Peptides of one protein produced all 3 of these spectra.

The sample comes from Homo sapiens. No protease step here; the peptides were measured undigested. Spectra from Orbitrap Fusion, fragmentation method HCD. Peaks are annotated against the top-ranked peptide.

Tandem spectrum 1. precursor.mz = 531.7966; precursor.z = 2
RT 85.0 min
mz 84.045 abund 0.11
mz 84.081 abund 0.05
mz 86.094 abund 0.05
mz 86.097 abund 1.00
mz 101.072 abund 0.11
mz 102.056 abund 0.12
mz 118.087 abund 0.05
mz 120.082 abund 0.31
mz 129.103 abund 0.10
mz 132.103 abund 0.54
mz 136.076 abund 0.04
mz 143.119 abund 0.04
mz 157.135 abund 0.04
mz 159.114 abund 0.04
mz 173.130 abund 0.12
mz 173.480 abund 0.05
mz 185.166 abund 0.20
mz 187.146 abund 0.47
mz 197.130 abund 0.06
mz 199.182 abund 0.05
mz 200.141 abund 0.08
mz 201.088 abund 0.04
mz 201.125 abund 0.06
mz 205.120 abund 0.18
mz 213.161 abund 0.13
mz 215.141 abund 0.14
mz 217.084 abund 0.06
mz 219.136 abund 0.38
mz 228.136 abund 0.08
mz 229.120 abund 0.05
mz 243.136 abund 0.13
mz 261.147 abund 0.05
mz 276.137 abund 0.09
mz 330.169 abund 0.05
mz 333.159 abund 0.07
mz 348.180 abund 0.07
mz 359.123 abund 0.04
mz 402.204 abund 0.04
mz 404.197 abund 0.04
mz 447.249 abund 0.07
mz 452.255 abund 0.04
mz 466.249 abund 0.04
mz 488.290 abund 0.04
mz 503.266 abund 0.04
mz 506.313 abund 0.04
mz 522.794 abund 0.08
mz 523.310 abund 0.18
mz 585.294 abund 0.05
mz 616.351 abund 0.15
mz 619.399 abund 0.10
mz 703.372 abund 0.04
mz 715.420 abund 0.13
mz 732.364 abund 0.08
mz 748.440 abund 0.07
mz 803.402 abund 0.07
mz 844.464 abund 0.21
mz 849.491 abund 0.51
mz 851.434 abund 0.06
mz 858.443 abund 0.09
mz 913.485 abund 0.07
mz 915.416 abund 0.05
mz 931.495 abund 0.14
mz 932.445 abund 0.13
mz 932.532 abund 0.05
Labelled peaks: E-H2O immonium = 84.05 | L/I immonium = 86.10 | Q immonium = 101.07 | E immonium = 102.06 | F immonium = 120.08 | y1 = 132.10 | a2 = 185.17 | y2-H2O = 201.13 | b2 = 213.16 | internal-ES = 217.08 | y2 = 219.14 | internal-GAV = 228.14 | internal-VE = 229.12 | internal-FQ = 276.14 | y3-H2O = 330.17 | internal-FQG = 333.16 | y3 = 348.18 | internal-FQGA = 404.20 | y4 = 447.25 | b4 = 488.29 | p-H2O++ = 522.79 | b6 = 616.35 | y7 = 703.37 | b7 = 715.42 | b8 = 844.46 | b9-H2O = 913.49 | b9 = 931.50
Leading candidate: LVFQGAVESI
ID confidence: firm
Could also be: none
Likely also present: TLTELRAFL (2+, m/z 532.31): b2 = 215.14 | y4 = 506.31 | y5 = 619.40 | y6 = 748.44 | y7 = 849.49 | b8 = 932.53

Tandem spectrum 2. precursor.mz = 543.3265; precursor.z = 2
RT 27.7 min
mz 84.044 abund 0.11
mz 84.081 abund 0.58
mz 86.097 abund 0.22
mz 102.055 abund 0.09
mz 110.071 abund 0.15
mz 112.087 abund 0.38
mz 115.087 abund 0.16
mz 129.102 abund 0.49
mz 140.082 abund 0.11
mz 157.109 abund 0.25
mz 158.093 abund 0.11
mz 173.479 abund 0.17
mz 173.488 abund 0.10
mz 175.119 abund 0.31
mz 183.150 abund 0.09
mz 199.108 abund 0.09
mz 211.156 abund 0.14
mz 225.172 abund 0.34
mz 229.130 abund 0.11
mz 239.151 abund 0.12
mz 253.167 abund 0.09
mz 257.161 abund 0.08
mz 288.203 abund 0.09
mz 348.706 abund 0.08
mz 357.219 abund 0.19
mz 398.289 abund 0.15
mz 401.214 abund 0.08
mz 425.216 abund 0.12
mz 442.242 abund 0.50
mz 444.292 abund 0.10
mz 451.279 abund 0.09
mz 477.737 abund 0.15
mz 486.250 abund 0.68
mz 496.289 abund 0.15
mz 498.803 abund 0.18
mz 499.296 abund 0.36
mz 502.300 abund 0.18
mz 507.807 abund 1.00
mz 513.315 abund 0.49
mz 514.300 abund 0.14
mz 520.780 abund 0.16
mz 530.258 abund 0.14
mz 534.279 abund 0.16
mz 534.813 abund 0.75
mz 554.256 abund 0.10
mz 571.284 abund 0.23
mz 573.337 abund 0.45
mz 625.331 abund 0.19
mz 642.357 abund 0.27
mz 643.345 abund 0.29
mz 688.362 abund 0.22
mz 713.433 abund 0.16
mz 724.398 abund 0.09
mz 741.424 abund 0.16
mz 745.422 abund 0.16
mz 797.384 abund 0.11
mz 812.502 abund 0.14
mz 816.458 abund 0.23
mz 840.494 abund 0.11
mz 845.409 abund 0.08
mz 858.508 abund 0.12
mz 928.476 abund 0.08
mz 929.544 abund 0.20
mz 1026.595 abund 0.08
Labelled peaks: E-H2O immonium = 84.04 | K-NH3 immonium = 84.08 | L/I immonium = 86.10 | E immonium = 102.06 | R-NH3 immonium = 112.09 | y2-NH3 = 229.13 | b2-NH3 = 253.17 | b4++ = 257.16 | b3 = 398.29 | y4 = 444.29 | b4-NH3 = 496.29 | b8++ = 498.80 | b4 = 513.32 | p-NH3++ = 534.81 | y5 = 573.34 | b5-NH3 = 625.33 | b5 = 642.36 | y6 = 688.36 | a6 = 713.43 | b6-NH3 = 724.40 | b6 = 741.42 | a7 = 812.50 | y7 = 816.46 | b7 = 840.49 | y8 = 929.54
Leading candidate: RLKDEVVRA
ID confidence: firm
Could also be: none

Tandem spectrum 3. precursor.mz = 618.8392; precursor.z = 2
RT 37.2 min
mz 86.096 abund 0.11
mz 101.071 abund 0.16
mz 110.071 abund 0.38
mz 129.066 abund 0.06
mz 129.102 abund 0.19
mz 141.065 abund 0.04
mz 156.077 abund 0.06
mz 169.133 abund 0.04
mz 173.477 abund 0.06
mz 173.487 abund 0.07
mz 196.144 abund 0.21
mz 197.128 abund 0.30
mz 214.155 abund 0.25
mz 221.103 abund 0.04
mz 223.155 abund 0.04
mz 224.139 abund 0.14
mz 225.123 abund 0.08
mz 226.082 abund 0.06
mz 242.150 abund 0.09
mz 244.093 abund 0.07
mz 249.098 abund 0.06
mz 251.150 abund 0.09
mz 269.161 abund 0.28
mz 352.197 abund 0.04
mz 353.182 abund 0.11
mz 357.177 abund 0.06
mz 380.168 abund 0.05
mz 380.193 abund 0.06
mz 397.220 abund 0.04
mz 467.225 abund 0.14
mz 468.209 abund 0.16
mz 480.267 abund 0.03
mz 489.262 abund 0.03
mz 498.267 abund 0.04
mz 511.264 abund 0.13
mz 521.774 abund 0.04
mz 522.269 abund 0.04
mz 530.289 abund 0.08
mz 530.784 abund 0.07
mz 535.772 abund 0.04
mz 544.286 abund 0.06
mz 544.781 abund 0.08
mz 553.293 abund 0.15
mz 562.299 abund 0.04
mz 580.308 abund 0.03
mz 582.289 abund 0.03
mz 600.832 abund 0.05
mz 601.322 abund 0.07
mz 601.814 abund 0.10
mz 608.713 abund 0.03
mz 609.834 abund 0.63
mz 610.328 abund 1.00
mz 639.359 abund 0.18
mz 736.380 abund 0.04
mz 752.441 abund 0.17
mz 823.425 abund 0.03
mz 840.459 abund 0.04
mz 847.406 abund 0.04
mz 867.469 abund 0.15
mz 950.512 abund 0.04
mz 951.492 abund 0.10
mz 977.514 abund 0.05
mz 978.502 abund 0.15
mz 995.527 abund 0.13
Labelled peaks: L/I immonium = 86.10 | a1 = 101.07 | H immonium = 110.07 | a2 = 214.16 | b2-H2O = 224.14 | b2-NH3 = 225.12 | b2 = 242.15 | internal-QD = 244.09 | y2-H2O = 251.15 | y2 = 269.16 | b3-H2O = 352.20 | b3-NH3 = 353.18 | internal-LQD = 357.18 | internal-NQH = 380.17 | y3-NH3 = 380.19 | y3 = 397.22 | b4-H2O = 467.23 | b4-NH3 = 468.21 | y8-H2O++ = 489.26 | y8++ = 498.27 | y4 = 511.26 | b9-H2O++ = 544.29 | b9-NH3++ = 544.78 | b9++ = 553.29 | b5-H2O = 580.31 | p-H2O++ = 609.83 | p-NH3++ = 610.33 | y5 = 639.36 | y6 = 752.44 | b7-NH3 = 823.43 | b7 = 840.46 | y7 = 867.47 | b8-H2O = 950.51 | b8-NH3 = 951.49 | y8-H2O = 977.51 | y8-NH3 = 978.50 | y8 = 995.53
Leading candidate: QLQDLKNQHL
ID confidence: firm
Could also be: none

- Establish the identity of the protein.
  Structural maintenance of chromosomes protein 1A (SMC1A, Q14683).

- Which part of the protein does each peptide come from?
  LVFQGAVESI (134-143), RLKDEVVRA (211-219), QLQDLKNQHL (869-878).

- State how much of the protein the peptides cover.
  Coverage = 29/1233 residues = 2%.